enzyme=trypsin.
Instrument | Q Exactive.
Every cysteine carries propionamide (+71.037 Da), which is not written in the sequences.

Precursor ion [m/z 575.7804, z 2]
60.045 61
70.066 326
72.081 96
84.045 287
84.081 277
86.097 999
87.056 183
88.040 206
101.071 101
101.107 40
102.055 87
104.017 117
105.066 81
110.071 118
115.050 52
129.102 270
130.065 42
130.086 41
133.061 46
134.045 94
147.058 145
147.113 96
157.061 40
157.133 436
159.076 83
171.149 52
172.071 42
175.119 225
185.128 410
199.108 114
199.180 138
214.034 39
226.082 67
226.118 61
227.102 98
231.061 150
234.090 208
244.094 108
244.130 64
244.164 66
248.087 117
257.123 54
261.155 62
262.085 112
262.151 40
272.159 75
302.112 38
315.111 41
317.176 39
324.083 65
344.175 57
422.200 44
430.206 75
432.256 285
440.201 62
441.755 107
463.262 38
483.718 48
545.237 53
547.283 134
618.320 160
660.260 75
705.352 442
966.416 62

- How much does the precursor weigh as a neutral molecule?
  1149.546 Da, where the mass equals 2 times (m/z − 1.00728).

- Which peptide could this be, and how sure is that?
  LASCSADGTVR
Chance of being right: 0.99

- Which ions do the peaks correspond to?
  * 60.045 = immonium S
* 72.081 = immonium V
* 86.097 = immonium L/I
* 88.040 = immonium D
* 157.133 = a2
* 159.076 = internal AS
* 175.119 = y1
* 185.128 = b2
* 234.090 = internal SC-CO
* 244.094 = internal ADG
* 244.164 = a3
* 262.085 = internal SC
* 272.159 = b3
* 344.175 = y7-H2O++
* 432.256 = y4
* 440.201 = y8++
* 483.718 = y9++
* 547.283 = y5
* 618.320 = y6
* 705.352 = y7